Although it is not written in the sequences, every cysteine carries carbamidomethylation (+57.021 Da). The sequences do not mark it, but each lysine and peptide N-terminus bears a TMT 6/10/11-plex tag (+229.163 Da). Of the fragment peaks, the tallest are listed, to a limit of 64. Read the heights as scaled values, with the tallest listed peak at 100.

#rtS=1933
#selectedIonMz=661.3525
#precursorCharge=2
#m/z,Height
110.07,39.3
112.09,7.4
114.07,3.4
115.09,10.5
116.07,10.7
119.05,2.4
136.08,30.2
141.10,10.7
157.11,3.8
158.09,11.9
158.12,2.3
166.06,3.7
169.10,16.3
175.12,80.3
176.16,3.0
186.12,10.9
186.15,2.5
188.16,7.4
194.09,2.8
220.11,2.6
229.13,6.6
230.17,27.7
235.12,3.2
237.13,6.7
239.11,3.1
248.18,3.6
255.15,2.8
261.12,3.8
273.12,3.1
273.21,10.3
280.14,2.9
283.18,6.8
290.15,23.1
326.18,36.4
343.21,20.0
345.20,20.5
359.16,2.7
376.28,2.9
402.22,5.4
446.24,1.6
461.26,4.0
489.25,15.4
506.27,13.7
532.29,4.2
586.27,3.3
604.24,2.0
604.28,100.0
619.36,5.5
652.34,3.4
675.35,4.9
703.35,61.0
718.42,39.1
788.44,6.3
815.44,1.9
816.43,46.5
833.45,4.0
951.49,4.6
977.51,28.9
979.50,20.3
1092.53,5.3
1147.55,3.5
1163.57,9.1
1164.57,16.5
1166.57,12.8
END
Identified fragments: [(175.12, "y1 +R"), (343.21, "y3 +PA"), (506.27, "y4 +Y"), (619.36, "y5 +I"), (718.42, "y6 +V"), (833.45, "y7 +D"), (977.51, "y9 +GS"), (345.20, "b1 +D"), (402.22, "b2 +G"), (489.25, "b3 +S"), (604.28, "b4 +D"), (703.35, "b5 +V"), (816.43, "b6 +I"), (979.50, "b7 +Y"), (157.11, "y1-H2O"), (158.09, "y1-NH3"), (229.13, "y2-NH3"), (326.18, "y3-NH3"), (815.44, "y7-H2O"), (586.27, "b4-H2O"), (461.26, "a3"), (675.35, "a5"), (788.44, "a6"), (951.49, "a7"), (652.34, "precursor-H2O++"), (141.10, "PA-CO internal"), (169.10, "PA internal"), (261.12, "YP internal"), (359.16, "GSDV internal"), (112.09, "Imm-R-NH3"), (136.08, "Imm-Y"), (230.17, "tag ion")]
Peptide call: DGSDVIYPAR
How sure: secure
Modified residues: only the fixed ones
Chemical formula: C55[13C]4H93N14[15N]O19
Monoisotopic mass: 1320.6877 Da
Share of listed intensity explained: 74%
Protein: DnaJ homolog subfamily B member 1 (Dnajb1, Q9QYJ3)
Location: 250-259
Species: Mus musculus
Stretches of unproven order: P8-A9

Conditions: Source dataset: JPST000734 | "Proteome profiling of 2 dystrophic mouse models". organism=Mus musculus. Sample details: strain: C57BL/6 background; material: tibialis anterior muscle; health: mixed: healthy and Duchenne muscular dystrophy models; time: 80 weeks of age; multiplexed genotypes: wild type, mdx, mdx52 (3 mice each); fraction: IEF fraction 17. The digest was prepared with trypsin. MS instrument: Q Exactive | fragmentation: HCD.